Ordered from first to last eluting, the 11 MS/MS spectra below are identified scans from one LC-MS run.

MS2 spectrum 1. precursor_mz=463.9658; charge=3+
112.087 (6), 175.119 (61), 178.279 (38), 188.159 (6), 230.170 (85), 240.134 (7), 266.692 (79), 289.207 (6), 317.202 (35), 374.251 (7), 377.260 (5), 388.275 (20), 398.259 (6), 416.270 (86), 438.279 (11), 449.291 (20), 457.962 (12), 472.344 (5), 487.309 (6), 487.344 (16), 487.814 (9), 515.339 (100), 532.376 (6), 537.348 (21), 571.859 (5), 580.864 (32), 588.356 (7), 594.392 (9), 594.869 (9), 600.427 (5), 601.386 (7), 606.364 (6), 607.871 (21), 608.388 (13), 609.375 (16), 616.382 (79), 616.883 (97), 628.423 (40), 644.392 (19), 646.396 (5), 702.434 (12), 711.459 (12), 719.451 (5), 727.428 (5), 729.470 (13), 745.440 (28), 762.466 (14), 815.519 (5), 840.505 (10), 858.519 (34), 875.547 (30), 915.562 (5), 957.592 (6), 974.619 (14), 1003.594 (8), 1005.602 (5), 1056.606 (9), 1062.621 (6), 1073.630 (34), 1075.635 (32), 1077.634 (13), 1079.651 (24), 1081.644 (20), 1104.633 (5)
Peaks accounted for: 175.119 [y1 +R]; 532.376 [y2 +K(tmt)]; 266.692 [y2²⁺]; 762.466 [y4 +TE]; 875.547 [y5 +L]; 438.279 [y5²⁺]; 974.619 [y6 +V]; 487.814 [y6²⁺]; 537.348 [y7²⁺ +V]; 317.202 [b1 +(tmt)-S]; 416.270 [b2 +V]; 515.339 [b3 +V]; 628.423 [b4 +L]; 729.470 [b5 +T]; 858.519 [b6 +E]; 608.388 [b7²⁺ +K(tmt)]; 644.392 [y3-NH3]; 745.440 [y4-NH3]; 957.592 [y6-NH3]; 398.259 [b2-H2O]; 711.459 [b5-H2O]; 840.505 [b6-H2O]; 289.207 [a1]; 388.275 [a2]; 487.344 [a3]; 600.427 [a4]; 457.962 [precursor-H2O³⁺]; 487.309 [internal-EK(tmt)]; 588.356 [internal-TEK(tmt)]; 112.087 [immonium R-NH3]; 230.170 [intact tag]
Interpretation: (tmt)-SVVLTEK(tmt)R (prob. 99%)

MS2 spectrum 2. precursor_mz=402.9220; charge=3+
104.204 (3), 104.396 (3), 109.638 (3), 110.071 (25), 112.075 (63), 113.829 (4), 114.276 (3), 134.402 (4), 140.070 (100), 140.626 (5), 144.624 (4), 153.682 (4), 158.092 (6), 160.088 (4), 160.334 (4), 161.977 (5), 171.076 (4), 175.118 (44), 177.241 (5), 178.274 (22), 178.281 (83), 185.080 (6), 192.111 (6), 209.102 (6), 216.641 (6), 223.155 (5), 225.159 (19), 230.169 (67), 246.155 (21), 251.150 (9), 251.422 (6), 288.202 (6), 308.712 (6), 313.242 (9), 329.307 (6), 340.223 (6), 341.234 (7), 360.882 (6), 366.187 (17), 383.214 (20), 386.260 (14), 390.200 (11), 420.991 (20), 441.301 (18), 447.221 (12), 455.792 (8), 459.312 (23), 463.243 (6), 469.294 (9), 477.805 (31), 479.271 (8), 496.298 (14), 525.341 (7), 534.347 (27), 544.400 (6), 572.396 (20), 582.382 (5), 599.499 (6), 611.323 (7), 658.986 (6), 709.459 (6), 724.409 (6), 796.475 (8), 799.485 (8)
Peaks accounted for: 175.118 [y1 +R]; 246.155 [y2 +A]; 383.214 [y3 +H]; 192.111 [y3²⁺]; 496.298 [y4 +I]; 477.805 [y6²⁺ +TK(tmt)]; 534.347 [y7²⁺ +I]; 140.070 [b1 +(ac)-P]; 158.092 [y1-NH3]; 366.187 [y3-NH3]; 479.271 [y4-NH3]; 469.294 [y6-NH3²⁺]; 525.341 [y7-H2O²⁺]; 112.075 [a1]; 225.159 [a2]; 209.102 [internal-HA]; 223.155 [internal-IH-CO]; 251.150 [internal-IH]; 441.301 [internal-TK(tmt)-H2O]; 459.312 [internal-TK(tmt)]; 572.396 [internal-ITK(tmt)]; 709.459 [internal-TK(tmt)IH]; 110.071 [immonium H]; 230.169 [intact tag]
Interpretation: (ac)-PITK(tmt)IHAR (prob. 99%)

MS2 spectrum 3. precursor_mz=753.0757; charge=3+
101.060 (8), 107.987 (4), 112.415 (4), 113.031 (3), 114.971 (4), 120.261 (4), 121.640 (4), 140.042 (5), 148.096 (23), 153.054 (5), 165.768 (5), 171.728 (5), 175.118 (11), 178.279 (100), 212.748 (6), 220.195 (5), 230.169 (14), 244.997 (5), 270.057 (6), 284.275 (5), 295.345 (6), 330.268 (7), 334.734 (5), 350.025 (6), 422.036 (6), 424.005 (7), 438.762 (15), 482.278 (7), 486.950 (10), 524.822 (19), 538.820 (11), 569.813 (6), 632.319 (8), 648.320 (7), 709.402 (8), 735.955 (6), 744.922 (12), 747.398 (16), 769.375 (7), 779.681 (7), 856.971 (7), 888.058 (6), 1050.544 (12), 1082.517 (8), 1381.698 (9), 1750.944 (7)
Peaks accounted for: 175.118 [y1 +R]; 632.319 [y5]; 769.375 [y6 +H]; 1082.517 [y9 +NQA]; 1381.698 [y12 +SLV]; 438.762 [b4²⁺]; 482.278 [b5²⁺ +S]; 538.820 [b6²⁺ +L]; 709.402 [b9²⁺ +VNQ]; 744.922 [b10²⁺ +A]; 856.971 [b12²⁺ +HS]; 747.398 [precursor-NH3³⁺]; 230.169 [intact tag]
Interpretation: (tmt)-SSK(tmt)DSLVNQAHSLC(cam)PR (prob. 99%)

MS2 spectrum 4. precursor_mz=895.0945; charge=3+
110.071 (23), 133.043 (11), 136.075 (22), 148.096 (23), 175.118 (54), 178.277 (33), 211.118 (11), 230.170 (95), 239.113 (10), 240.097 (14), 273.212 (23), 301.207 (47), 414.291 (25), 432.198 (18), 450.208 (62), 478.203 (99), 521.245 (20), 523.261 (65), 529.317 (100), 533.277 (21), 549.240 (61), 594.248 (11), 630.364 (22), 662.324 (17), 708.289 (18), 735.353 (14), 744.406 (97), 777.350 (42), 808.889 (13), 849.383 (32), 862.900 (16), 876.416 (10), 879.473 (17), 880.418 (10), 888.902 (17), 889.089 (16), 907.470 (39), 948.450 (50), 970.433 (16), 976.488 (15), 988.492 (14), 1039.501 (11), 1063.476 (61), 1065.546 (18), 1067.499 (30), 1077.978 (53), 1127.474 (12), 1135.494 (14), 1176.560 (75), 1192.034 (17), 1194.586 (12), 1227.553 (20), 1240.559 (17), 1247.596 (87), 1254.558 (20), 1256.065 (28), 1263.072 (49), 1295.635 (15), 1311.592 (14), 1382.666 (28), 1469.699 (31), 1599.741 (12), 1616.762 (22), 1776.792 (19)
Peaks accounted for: 175.118 [y1 +R]; 594.248 [y4 +C(cam)C(cam)V]; 708.289 [y5 +N]; 1065.546 [y6 +K(tmt)]; 533.277 [y6²⁺]; 1194.586 [y7 +E]; 1295.635 [y8 +T]; 1382.666 [y9 +S]; 1469.699 [y10 +S]; 735.353 [y10²⁺]; 1616.762 [y11 +F]; 808.889 [y11²⁺]; 1776.792 [y12 +C(cam)]; 888.902 [y12²⁺]; 970.433 [y13²⁺ +Y]; 1077.978 [y15²⁺ +TN]; 1135.494 [y16²⁺ +D]; 1192.034 [y17²⁺ +L]; 301.207 [b1 +(tmt)-A]; 414.291 [b2 +L]; 529.317 [b3 +D]; 630.364 [b4 +T]; 744.406 [b5 +N]; 907.470 [b6 +Y]; 1067.499 [b7 +C(cam)]; 988.492 [b13²⁺]; 1599.741 [y11-NH3]; 273.212 [a1]; 879.473 [a6]; 1039.501 [a7]; 889.089 [precursor-H2O³⁺]; 133.043 [immonium C(cam)]; 136.075 [immonium Y]; 230.170 [intact tag]
Interpretation: (tmt)-ALDTNYC(cam)FSSTEK(tmt)NC(cam)C(cam)VR (prob. 99%)

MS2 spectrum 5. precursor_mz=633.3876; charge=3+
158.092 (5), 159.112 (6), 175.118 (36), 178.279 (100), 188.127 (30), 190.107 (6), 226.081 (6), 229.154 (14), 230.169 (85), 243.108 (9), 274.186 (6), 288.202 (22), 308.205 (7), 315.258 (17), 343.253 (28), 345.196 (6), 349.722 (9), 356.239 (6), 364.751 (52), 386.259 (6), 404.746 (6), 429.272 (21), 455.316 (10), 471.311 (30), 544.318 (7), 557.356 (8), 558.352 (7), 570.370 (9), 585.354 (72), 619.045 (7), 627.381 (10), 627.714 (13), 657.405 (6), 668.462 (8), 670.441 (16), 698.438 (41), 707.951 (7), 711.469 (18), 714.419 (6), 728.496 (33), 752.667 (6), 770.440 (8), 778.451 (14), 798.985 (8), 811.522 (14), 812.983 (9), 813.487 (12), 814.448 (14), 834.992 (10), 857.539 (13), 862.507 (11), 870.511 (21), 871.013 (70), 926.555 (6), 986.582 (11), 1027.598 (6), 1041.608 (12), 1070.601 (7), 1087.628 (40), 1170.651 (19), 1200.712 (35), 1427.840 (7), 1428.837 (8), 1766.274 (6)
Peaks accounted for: 175.118 [y1 +R]; 274.186 [y2 +V]; 728.496 [y4 +PK(tmt)]; 364.751 [y4²⁺]; 857.539 [y5 +E]; 429.272 [y5²⁺]; 986.582 [y6 +E]; 1087.628 [y7 +T]; 544.318 [y7²⁺]; 1200.712 [y8 +L]; 657.405 [y9²⁺ +I]; 1427.840 [y10 +N]; 714.419 [y10²⁺]; 778.451 [y11²⁺ +Q]; 343.253 [b1 +(tmt)-I]; 471.311 [b2 +Q]; 585.354 [b3 +N]; 698.438 [b4 +I]; 811.522 [b5 +L]; 1041.608 [b7 +TE]; 1170.651 [b8 +E]; 812.983 [b10²⁺ +PK(tmt)]; 158.092 [y1-NH3]; 711.469 [y4-NH3]; 356.239 [y4-NH3²⁺]; 1070.601 [y7-NH3]; 315.258 [a1]; 557.356 [a3]; 670.441 [a4]; 627.381 [precursor-H2O³⁺]; 627.714 [precursor-NH3³⁺]; 243.108 [internal-QN]; 455.316 [internal-PK(tmt)]; 230.169 [intact tag]; 813.487 [b10²⁺+i]; 1428.837 [y10+i]
Interpretation: (tmt)-IQNILTEEPK(tmt)VR (prob. 99%)

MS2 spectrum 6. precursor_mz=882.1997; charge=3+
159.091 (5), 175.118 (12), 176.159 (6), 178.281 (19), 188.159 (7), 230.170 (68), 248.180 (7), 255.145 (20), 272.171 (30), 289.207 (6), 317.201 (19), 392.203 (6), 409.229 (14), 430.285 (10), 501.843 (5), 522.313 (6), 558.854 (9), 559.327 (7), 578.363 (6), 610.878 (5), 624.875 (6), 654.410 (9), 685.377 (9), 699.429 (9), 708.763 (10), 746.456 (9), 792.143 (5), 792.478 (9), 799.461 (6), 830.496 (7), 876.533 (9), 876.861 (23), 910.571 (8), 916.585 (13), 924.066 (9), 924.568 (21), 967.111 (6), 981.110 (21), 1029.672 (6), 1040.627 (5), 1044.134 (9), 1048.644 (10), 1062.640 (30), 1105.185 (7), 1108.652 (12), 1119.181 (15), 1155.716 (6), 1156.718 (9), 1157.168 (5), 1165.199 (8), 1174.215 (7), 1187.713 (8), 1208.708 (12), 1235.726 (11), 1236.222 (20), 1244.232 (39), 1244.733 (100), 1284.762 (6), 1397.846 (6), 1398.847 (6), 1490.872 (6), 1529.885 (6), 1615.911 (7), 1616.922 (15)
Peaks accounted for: 175.118 [y1 +R]; 272.171 [y2 +P]; 409.229 [y3 +H]; 522.313 [y4 +I]; 685.377 [y5 +Y]; 1155.716 [y7 +K(tmt)I]; 578.363 [y7²⁺]; 1284.762 [y8 +E]; 1397.846 [y9 +L]; 699.429 [y9²⁺]; 1615.911 [y11 +SM]; 317.201 [b1 +(tmt)-S]; 430.285 [b2 +I]; 559.327 [b3 +E]; 916.585 [b4 +K(tmt)]; 1029.672 [b5 +I]; 558.854 [b6²⁺ +S]; 924.066 [b10²⁺]; 1235.726 [b15²⁺]; 255.145 [y2-NH3]; 392.203 [y3-NH3]; 799.461 [y11-H2O²⁺]; 289.207 [a1]; 230.170 [intact tag]; 1236.222 [b15²⁺+i]; 1398.847 [y9+i]
Interpretation: (tmt)-SIEK(tmt)ISMLEK(tmt)IYIHPR (prob. 99%)

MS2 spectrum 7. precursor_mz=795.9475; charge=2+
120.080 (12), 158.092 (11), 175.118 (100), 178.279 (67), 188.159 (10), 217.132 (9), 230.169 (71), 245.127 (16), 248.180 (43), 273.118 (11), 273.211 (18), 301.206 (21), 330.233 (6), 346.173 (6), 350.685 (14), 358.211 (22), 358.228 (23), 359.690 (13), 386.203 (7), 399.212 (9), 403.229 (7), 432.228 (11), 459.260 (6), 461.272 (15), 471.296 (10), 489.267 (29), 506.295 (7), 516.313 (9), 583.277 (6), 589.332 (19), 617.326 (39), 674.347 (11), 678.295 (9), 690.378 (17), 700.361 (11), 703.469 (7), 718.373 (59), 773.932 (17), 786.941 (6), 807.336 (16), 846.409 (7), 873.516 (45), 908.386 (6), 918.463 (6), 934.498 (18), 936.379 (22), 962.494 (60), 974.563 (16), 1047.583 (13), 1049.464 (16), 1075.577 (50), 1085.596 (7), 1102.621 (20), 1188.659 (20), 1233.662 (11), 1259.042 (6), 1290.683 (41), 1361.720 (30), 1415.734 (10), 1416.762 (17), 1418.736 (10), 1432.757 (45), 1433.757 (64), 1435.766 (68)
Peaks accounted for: 175.118 [y1 +R]; 403.229 [y3 +ID]; 516.313 [y4 +I]; 873.516 [y7 +PFL]; 974.563 [y8 +T]; 1102.621 [y9 +Q]; 1233.662 [y10 +M]; 1290.683 [y11 +G]; 301.206 [b1 +(tmt)-A]; 358.228 [b2 +G]; 489.267 [b3 +M]; 617.326 [b4 +Q]; 718.373 [b5 +T]; 962.494 [b7 +PF]; 1075.577 [b8 +L]; 1188.659 [b9 +I]; 1416.762 [b11 +ID]; 158.092 [y1-NH3]; 273.118 [y2-NH3]; 386.203 [y3-NH3]; 1085.596 [y9-NH3]; 700.361 [b5-H2O]; 273.211 [a1]; 330.233 [a2]; 461.272 [a3]; 589.332 [a4]; 690.378 [a5]; 934.498 [a7]; 1047.583 [a8]; 786.941 [precursor-H2O²⁺]; 217.132 [internal-PF-CO]; 245.127 [internal-PF]; 346.173 [internal-TPF]; 358.211 [internal-PFL]; 459.260 [internal-TPFL]; 471.296 [internal-PFLI]; 120.080 [immonium F]; 230.169 [intact tag]
Interpretation: (tmt)-AGMQTPFLIIDR (prob. 99%)

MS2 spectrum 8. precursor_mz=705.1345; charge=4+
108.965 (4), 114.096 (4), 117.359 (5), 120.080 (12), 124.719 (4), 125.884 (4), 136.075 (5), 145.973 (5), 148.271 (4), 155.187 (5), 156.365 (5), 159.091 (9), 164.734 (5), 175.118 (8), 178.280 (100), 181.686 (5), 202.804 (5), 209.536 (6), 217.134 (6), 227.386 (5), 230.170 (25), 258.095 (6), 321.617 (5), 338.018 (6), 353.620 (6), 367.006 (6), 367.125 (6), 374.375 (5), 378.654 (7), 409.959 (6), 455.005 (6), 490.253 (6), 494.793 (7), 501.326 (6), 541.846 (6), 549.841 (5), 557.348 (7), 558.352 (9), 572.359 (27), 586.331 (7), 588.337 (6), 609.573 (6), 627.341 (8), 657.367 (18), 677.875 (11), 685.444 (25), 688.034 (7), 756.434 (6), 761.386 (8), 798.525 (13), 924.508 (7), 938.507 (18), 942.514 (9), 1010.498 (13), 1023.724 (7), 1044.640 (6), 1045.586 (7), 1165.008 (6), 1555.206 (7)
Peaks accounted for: 175.118 [y1 +R]; 586.331 [y5]; 657.367 [y6 +A]; 756.434 [y7 +V]; 942.514 [y8 +W]; 1010.498 [y15²⁺]; 501.326 [b3 +(tmt)-TLG]; 572.359 [b4 +A]; 685.444 [b5 +I]; 798.525 [b6 +I]; 938.507 [b13²⁺]; 924.508 [y8-H2O]; 159.091 [immonium W]; 230.170 [intact tag]
Interpretation: (tmt)-TLGAIIMEC(cam)K(tmt)NGEWVALNPSR (prob. 90%)

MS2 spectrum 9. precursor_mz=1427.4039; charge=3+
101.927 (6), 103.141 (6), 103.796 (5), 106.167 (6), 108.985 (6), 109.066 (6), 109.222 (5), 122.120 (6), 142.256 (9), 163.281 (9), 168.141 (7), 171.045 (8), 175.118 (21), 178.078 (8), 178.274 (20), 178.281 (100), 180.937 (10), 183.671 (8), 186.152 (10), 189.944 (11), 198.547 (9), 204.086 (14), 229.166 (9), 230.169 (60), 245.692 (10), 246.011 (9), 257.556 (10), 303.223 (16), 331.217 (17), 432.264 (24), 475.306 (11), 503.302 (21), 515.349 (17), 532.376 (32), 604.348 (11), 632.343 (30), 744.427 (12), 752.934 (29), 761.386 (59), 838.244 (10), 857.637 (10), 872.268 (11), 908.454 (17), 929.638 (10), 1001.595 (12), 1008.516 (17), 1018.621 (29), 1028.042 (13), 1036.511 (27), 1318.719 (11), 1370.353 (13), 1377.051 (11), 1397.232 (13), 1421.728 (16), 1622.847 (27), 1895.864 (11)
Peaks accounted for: 175.118 [y1 +R]; 532.376 [y2 +K(tmt)]; 1018.621 [y6]; 752.934 [y10²⁺]; 1622.847 [y24²⁺]; 331.217 [b1 +(tmt)-T]; 432.264 [b2 +T]; 503.302 [b3 +A]; 632.343 [b4 +E]; 761.386 [b5 +E]; 908.454 [b6 +F]; 1036.511 [b7 +Q]; 515.349 [y2-NH3]; 1001.595 [y6-NH3]; 303.223 [a1]; 475.306 [a3]; 604.348 [a4]; 1008.516 [a7]; 1421.728 [precursor-NH3³⁺]; 230.169 [intact tag]
Interpretation: (tmt)-TTAEEFQPFFNEK(tmt)TFGAGEADC(cam)GLRPLFEK(tmt)R (prob. 90%)

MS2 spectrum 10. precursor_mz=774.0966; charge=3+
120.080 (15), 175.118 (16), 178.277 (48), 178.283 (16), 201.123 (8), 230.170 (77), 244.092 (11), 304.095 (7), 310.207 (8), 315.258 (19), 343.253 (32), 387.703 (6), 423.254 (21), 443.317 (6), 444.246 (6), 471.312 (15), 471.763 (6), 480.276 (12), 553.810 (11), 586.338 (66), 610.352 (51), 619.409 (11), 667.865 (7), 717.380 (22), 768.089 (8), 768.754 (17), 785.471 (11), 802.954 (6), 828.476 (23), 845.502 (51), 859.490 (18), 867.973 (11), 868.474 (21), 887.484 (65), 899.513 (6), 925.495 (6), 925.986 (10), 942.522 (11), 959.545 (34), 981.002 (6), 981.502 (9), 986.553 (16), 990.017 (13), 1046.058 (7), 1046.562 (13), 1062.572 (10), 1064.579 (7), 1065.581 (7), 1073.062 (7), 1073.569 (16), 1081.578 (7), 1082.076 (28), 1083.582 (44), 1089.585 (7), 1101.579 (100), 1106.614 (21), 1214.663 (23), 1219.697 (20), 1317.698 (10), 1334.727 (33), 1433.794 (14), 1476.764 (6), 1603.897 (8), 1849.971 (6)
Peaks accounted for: 175.118 [y1 +R]; 619.409 [y3 +K(tmt)S]; 310.207 [y3²⁺]; 845.502 [y5 +PE]; 423.254 [y5²⁺]; 959.545 [y6 +N]; 480.276 [y6²⁺]; 1106.614 [y7 +F]; 553.810 [y7²⁺]; 1219.697 [y8 +L]; 610.352 [y8²⁺]; 1334.727 [y9 +D]; 667.865 [y9²⁺]; 1433.794 [y10 +V]; 1603.897 [y12 +GL]; 867.973 [y13²⁺ +M]; 1849.971 [y14 +D]; 343.253 [b1 +(tmt)-L]; 471.312 [b2 +Q]; 586.338 [b3 +D]; 717.380 [b4 +M]; 887.484 [b6 +GL]; 986.553 [b7 +V]; 1101.579 [b8 +D]; 1214.663 [b9 +L]; 828.476 [y5-NH3]; 942.522 [y6-NH3]; 471.763 [y6-NH3²⁺]; 1089.585 [y7-NH3]; 1317.698 [y9-NH3]; 981.002 [y15-NH3²⁺]; 1064.579 [b15-H2O²⁺]; 315.258 [a1]; 443.317 [a2]; 859.490 [a6]; 768.089 [precursor-H2O³⁺]; 244.092 [internal-QD]; 304.095 [internal-DMG]; 120.080 [immonium F]; 230.170 [intact tag]; 868.474 [y13²⁺+i]; 981.502 [y15-NH3²⁺+i]
Interpretation: (tmt)-LQDMGLVDLFNPEK(tmt)SR (prob. 99%)

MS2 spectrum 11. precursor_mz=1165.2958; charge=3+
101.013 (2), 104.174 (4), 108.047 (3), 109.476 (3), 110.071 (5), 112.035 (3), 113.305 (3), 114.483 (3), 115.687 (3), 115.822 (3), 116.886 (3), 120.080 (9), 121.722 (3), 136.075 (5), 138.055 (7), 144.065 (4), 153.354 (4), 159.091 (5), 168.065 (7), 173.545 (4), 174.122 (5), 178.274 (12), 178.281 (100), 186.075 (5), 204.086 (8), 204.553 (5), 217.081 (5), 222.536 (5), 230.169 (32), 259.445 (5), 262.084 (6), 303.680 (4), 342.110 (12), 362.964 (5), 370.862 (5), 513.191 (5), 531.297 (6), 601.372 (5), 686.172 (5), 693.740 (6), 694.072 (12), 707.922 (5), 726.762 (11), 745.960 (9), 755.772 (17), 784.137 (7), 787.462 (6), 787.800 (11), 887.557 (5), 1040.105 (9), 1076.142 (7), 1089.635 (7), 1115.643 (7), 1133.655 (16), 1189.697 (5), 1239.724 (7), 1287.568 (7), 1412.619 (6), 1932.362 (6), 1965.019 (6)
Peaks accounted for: 342.110 [y2 +C(cam)Y]; 531.297 [b3 +(tmt)-SVD]; 1133.655 [b7]; 745.960 [b8²⁺ +K(tmt)]; 1040.105 [b13²⁺]; 1089.635 [b14²⁺ +V]; 1189.697 [b16²⁺ +SL]; 1115.643 [b7-H2O]; 136.075 [immonium Y]; 230.169 [intact tag]
Interpretation: (tmt)-SVDK(tmt)STGK(tmt)PTLYNVSLVLSDTASTC(cam)Y (prob. 90%)

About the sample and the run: The study's record names Canis lupus familiaris and Angiostrongylus vasorum. The sample: material: serum; health: healthy; tmt channels: Angiostrongylus vasorum ESP-treated and PBS control, 5 dogs each; extract: post-polymer N-terminal peptides (TAILS). Protein cleavage by trypsin. Run on Orbitrap Fusion Lumos, fragmented with HCD.